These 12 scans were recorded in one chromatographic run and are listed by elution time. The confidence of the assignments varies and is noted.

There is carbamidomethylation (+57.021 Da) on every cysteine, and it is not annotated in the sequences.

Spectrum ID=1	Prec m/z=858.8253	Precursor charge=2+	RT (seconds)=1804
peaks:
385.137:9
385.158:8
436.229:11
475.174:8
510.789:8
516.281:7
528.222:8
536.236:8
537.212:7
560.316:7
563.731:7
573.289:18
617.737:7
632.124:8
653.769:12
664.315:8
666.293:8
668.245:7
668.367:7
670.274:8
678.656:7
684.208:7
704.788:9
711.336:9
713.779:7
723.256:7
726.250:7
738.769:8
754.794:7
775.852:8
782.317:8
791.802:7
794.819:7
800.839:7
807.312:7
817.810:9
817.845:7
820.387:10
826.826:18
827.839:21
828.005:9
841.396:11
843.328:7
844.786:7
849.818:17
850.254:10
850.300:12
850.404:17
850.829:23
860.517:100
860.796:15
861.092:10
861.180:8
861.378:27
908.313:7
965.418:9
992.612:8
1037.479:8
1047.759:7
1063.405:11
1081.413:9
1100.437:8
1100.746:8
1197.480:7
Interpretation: EDEM(+15.99)CWNYHGGFR (0.90)
Modified residues: oxidation on M4
Mass error: -5.6 ppm
Species: Homo sapiens
Fragment matches: 436.23 -> y4, 573.29 -> y5, 826.83 -> parent-CH4SO^2+, 849.82 -> parent-H2O^2+, 850.40 -> y7

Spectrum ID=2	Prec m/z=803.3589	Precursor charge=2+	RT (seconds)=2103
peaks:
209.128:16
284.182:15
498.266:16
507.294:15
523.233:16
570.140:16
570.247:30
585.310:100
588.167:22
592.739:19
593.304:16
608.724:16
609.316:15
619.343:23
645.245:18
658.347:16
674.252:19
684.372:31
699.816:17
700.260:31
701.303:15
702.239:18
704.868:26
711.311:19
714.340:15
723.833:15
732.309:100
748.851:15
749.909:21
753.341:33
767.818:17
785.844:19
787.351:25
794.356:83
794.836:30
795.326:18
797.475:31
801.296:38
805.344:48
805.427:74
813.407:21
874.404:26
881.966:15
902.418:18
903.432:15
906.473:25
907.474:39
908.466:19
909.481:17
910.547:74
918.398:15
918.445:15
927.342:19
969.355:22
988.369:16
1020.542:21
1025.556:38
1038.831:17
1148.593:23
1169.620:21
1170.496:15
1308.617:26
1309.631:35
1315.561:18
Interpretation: CHCELTWSQLSGK (0.99)
Modified residues: only the fixed ones
Mass error: -2.7 ppm
Species: Homo sapiens
Fragment matches: 592.74 -> b9-H2O^2+, 619.34 -> y6, 700.26 -> b5, 714.34 -> y12-H2O^2+, 794.36 -> parent-H2O^2+, 794.84 -> parent-NH3^2+, 801.30 -> b6, 805.43 -> y7, 906.47 -> y8, 969.36 -> b7-H2O, 1148.59 -> y10, 1308.62 -> y11, 1309.63 -> y11 iso1, 1315.56 -> b10

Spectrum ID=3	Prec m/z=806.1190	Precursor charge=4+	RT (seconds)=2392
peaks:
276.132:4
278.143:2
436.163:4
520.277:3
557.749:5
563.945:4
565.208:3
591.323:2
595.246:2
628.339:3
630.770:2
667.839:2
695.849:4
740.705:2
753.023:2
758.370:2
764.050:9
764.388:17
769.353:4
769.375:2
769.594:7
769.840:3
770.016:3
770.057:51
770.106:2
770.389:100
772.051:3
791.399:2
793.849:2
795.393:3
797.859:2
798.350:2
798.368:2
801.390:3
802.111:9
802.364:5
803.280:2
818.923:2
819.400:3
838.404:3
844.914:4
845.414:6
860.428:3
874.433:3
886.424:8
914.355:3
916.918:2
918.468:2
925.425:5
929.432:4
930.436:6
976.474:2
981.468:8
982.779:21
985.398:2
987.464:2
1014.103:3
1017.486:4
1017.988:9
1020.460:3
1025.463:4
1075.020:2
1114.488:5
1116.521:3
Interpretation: FQCEGSETHLALCPIVQHPEDTCIHSR (0.90)
Modified residues: only the fixed ones
Mass error: -0.6 ppm
Species: Homo sapiens
Fragment matches: 276.13 -> b2, 436.16 -> b3, 557.75 -> y9^2+, 565.21 -> b4, 595.25 -> b10^2+, 630.77 -> b11^2+, 769.35 -> y26^4+, 795.39 -> y20^3+, 838.40 -> y21^3+, 844.91 -> y14^2+, 845.41 -> y14^2+ iso1, 886.42 -> y23^3+, 929.43 -> y24^3+, 981.47 -> y16^2+, 982.78 -> y25^3+, 1025.46 -> y26^3+, 1114.49 -> y9

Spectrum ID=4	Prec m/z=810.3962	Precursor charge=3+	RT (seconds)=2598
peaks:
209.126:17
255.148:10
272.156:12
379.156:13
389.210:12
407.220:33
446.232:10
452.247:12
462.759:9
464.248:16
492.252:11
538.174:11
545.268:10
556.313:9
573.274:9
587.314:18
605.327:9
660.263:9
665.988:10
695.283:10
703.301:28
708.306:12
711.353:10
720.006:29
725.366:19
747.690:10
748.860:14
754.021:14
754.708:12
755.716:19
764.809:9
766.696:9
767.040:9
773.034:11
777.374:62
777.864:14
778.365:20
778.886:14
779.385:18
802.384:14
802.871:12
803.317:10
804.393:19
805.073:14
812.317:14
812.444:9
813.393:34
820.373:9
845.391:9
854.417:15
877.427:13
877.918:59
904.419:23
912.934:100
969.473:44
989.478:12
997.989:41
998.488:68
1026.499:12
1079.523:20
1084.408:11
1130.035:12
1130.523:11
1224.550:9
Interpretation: LGTYGLAEAGGYLHTAEGTHSPAR (0.90)
Modified residues: none
Mass error: -4.3 ppm
Species: Homo sapiens
Fragment matches: 272.16 -> b3, 464.25 -> a5, 492.25 -> b5, 573.27 -> y11-H2O^2+, 587.31 -> b6-H2O, 605.33 -> b6, 711.35 -> y13-H2O^2+, 725.37 -> y7, 748.86 -> y14^2+, 777.37 -> y15^2+, 779.39 -> b16-H2O^2+, 804.39 -> parent-H2O^3+, 854.42 -> y8, 877.43 -> y17^2+, 904.42 -> y18-NH3^2+, 912.93 -> y18^2+, 969.47 -> y19^2+, 989.48 -> y20-NH3^2+, 997.99 -> y20^2+, 998.49 -> y20^2+ iso1, 1026.50 -> y10, 1079.52 -> y21^2+, 1130.04 -> y22^2+

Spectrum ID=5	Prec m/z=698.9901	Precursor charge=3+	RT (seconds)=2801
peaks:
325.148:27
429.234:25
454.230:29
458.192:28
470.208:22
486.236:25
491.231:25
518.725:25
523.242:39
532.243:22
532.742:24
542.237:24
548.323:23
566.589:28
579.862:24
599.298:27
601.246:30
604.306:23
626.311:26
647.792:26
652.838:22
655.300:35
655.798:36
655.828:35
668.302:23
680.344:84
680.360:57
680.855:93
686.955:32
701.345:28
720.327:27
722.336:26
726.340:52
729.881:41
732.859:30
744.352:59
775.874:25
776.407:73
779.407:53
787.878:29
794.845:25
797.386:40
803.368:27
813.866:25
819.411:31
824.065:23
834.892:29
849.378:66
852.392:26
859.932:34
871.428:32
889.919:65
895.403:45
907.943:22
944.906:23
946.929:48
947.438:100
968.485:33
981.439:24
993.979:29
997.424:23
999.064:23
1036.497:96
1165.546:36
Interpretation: TTDGQQIWEMEATVDKDK (0.90)
Modified residues: none
Mass error: -4.3 ppm
Species: Homo sapiens
Fragment matches: 726.34 -> b7-H2O, 732.86 -> y12^2+, 744.35 -> b7, 776.41 -> y7, 787.88 -> y13-H2O^2+, 852.39 -> y14-NH3^2+, 946.93 -> y16^2+, 947.44 -> y16^2+ iso1, 1036.50 -> y9, 1165.55 -> y10

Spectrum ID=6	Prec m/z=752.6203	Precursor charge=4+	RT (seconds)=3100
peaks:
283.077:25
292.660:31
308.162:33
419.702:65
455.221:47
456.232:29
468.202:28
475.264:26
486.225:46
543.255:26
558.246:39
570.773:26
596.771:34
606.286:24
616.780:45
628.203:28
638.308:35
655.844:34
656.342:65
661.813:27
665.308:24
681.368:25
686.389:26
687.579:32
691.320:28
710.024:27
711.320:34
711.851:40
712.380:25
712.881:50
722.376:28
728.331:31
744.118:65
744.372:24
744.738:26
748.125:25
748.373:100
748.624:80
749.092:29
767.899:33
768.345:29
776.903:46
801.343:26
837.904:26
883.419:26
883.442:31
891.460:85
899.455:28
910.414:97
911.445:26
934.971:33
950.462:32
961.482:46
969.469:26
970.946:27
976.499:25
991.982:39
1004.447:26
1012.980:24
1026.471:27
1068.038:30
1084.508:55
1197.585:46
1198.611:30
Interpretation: QFAGPHFAAVNSNNEIIITDFHNHSVK (0.90)
Modified residues: none
Mass error: -7.2 ppm
Species: Homo sapiens
Fragment matches: 292.66 -> y5^2+, 419.70 -> b8-H2O^2+, 455.22 -> b9-H2O^2+, 475.26 -> y12^3+, 570.77 -> b11^2+, 638.31 -> b6, 655.84 -> y11^2+, 712.38 -> y12^2+, 728.33 -> b14^2+, 748.13 -> parent-H2O^4+, 748.37 -> parent-NH3^4+, 748.62 -> parent-NH3^4+ iso1, 767.90 -> y13-H2O^2+, 768.35 -> b7-NH3, 776.90 -> y13^2+, 910.41 -> b9-NH3, 911.45 -> y25^3+, 1068.04 -> y19-NH3^2+, 1084.51 -> y9, 1197.59 -> y10

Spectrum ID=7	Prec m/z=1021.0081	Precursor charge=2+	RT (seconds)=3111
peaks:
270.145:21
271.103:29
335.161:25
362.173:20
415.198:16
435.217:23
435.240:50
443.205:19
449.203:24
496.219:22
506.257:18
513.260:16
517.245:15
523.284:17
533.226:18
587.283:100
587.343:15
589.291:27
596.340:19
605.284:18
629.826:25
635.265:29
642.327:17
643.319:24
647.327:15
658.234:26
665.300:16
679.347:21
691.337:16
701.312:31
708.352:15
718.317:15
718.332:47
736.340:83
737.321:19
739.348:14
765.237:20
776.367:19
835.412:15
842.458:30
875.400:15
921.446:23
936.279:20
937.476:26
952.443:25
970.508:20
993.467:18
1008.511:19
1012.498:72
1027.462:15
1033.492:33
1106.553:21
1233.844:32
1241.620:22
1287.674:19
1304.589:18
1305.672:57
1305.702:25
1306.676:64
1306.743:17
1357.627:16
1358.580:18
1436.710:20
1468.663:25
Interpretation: M(+15.99)LTATAMPTVATSVQSPYR (0.90)
Modified residues: oxidation on M1
Mass error: -0.2 ppm
Species: Homo sapiens
Fragment matches: 362.17 -> b3, 415.20 -> b4-H2O, 435.24 -> y3, 587.28 -> b6-H2O, 718.33 -> b7-H2O, 736.34 -> b7, 937.48 -> y8, 1008.51 -> y9, 1012.50 -> parent-NH3^2+, 1033.49 -> b10, 1287.67 -> y12-H2O, 1305.67 -> y12, 1306.68 -> y12 iso1, 1436.71 -> y13

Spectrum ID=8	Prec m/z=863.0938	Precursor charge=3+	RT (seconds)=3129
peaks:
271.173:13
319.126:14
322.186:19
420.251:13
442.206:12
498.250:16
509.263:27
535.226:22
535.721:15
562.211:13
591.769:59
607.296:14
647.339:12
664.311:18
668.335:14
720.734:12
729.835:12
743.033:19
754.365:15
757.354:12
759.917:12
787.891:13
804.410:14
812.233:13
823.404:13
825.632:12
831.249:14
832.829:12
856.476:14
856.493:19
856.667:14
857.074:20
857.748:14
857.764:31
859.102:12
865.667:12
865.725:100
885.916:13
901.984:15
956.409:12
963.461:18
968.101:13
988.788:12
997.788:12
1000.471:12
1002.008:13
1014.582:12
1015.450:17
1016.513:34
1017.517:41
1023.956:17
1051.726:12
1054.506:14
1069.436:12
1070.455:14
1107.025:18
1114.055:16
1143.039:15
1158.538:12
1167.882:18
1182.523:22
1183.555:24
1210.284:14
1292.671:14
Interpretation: NVFHCEPANILYICENQPLKK (0.90)
Modified residues: only the fixed ones
Mass error: -4.9 ppm
Species: Homo sapiens
Fragment matches: 498.25 -> b4, 535.23 -> b9^2+, 591.77 -> b10^2+, 729.84 -> b12^2+, 743.03 -> y18^3+, 759.92 -> y12^2+, 856.49 -> y7, 1016.51 -> y8, 1017.52 -> y8 iso1, 1069.44 -> b9, 1114.06 -> y18^2+, 1182.52 -> b10, 1292.67 -> y10

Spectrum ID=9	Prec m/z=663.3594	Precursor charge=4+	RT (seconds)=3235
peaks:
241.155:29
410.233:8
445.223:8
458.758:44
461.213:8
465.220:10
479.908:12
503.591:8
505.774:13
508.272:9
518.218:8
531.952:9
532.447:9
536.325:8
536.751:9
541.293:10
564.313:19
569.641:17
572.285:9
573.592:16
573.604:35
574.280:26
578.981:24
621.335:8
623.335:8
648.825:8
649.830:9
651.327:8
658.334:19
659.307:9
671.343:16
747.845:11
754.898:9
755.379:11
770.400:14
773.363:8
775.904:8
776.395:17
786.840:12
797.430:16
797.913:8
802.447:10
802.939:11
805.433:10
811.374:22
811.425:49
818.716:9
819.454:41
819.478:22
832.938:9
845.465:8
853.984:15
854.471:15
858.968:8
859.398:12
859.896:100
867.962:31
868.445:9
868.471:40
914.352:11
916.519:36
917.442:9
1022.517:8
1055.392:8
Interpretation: ALLHEGPESPHRPSLIPPVTFEVK (0.90)
Modified residues: none
Mass error: -7.3 ppm
Species: Homo sapiens
Fragment matches: 410.23 -> y7^2+, 458.76 -> y8^2+, 503.59 -> b14^3+, 541.29 -> b15^3+, 564.31 -> b5, 578.98 -> b16^3+, 621.34 -> b6, 623.34 -> y5, 671.34 -> internal PPVTFE, 754.90 -> b14^2+, 802.45 -> y7-NH3, 811.43 -> b15^2+, 819.45 -> y7, 858.97 -> b16-H2O^2+, 867.96 -> b16^2+, 868.47 -> b16^2+ iso1, 916.52 -> y8

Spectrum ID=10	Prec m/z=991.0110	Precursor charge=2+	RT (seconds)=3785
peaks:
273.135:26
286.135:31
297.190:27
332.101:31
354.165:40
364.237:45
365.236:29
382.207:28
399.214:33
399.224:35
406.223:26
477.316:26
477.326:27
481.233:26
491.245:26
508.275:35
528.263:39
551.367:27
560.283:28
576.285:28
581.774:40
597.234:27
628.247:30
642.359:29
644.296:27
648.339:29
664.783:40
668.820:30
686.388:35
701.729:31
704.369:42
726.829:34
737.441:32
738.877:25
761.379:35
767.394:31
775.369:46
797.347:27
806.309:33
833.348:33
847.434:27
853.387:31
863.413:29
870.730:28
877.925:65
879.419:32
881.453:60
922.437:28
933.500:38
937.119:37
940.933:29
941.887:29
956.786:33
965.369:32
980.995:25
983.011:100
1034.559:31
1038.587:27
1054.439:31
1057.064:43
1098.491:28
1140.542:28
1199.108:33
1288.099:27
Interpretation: LLHITDNNLQDWTEIR (0.90)
Modified residues: none
Mass error: +0.5 ppm
Species: Homo sapiens
Fragment matches: 364.24 -> b3, 477.32 -> b4, 704.37 -> y5, 877.93 -> y14^2+, 1034.56 -> b9

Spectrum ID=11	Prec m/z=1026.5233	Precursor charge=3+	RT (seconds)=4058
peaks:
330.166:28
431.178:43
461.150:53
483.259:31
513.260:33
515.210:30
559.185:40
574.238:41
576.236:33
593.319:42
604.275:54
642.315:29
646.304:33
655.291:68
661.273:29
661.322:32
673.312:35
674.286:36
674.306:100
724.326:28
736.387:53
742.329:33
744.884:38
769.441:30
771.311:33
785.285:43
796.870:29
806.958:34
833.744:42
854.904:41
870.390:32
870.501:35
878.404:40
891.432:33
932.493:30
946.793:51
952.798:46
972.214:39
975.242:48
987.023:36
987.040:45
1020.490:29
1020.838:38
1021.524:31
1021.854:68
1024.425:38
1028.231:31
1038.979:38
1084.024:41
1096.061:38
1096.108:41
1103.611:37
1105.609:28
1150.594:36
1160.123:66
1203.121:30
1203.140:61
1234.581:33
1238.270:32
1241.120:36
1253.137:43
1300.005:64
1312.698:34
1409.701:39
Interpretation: LESEDVSQAFLEAVAEEKPHVKPYFSK (0.60); or another sequence or form (0.40)
Fragment matches: 330.17 -> b3, 574.24 -> b5, 655.29 -> b6-H2O, 673.31 -> b6, 736.39 -> y12-NH3^2+, 742.33 -> b7-H2O, 744.88 -> y12^2+, 870.39 -> b8-H2O, 1020.84 -> parent-NH3^3+, 1150.59 -> y20-H2O^2+, 1203.12 -> y21^2+, 1409.70 -> y25-NH3^2+

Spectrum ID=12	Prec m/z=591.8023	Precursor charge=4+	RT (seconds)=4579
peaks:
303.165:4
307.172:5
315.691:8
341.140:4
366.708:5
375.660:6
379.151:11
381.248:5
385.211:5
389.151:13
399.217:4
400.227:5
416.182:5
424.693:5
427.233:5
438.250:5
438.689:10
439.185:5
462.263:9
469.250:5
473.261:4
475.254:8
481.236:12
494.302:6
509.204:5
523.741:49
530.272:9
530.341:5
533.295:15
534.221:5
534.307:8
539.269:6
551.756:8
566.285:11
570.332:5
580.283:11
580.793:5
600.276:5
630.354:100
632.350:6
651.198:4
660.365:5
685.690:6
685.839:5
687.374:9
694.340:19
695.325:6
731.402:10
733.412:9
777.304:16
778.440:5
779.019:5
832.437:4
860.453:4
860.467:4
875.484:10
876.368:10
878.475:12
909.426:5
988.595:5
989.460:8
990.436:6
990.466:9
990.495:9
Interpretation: HMQHENVIGLLDVFTPASSLR (0.99)
Modified residues: none
Mass error: -10.8 ppm
Species: Homo sapiens
Fragment matches: 307.17 -> y6-NH3^2+, 379.15 -> b3-H2O, 389.15 -> b6^2+, 438.69 -> b7^2+, 462.26 -> y4, 475.25 -> internal LDVF, 509.20 -> internal QHEN, 523.74 -> b9^2+, 533.30 -> y5, 534.22 -> b4, 580.28 -> b10^2+, 630.35 -> y6, 694.34 -> b12^2+, 731.40 -> y7, 777.30 -> b6, 860.47 -> y8-H2O, 876.37 -> b7, 878.48 -> y8, 989.46 -> b8, 990.47 -> b8 iso1

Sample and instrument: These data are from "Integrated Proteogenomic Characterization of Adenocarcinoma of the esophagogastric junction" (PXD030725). The sample analysed here came from Homo sapiens. Experimental condition: material: esophagogastric junction tissue. Digestion protease: trypsin. Recorded on autoflex.